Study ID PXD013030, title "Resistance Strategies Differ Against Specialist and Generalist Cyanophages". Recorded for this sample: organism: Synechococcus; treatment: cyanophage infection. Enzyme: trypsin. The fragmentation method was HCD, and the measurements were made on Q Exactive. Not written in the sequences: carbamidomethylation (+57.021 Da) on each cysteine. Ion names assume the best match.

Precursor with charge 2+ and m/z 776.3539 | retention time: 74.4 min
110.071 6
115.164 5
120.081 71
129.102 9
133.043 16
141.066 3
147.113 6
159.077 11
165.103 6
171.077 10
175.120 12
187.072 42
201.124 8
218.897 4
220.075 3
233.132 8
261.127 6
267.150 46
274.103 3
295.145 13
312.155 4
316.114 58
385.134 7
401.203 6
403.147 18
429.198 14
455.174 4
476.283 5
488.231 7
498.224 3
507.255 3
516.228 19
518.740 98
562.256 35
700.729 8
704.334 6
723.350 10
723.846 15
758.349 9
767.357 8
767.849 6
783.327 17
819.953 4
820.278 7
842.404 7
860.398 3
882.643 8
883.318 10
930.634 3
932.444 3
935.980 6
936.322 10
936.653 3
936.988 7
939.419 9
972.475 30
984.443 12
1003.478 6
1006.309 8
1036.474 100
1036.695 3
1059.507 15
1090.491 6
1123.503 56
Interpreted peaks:
a2	159.077
y1	175.120
b2	187.072
internal IS	201.124
b3	316.114
a4	401.203
b4	429.198
b5-H2O	498.224
y5	507.255
b5	516.228
y10++	518.740
y11++	562.256
y7	783.327
y9	939.419
y10-CH4SO	972.475
y10	1036.474
y11-CH4SO	1059.507
y11	1123.503
Best hit: GEEISPGVM[+15.9949]ESSASR
Assignment confidence: almost certain, 99%
Alternative assignments: none
PTMs: oxidation on M9
Elemental formula: C61H102N18O27S
Mass error: +3.2 ppm
Intensity explained: 56%
Order not shown by the fragments: G1-E2, G7-V8, M9-E10, S11-S14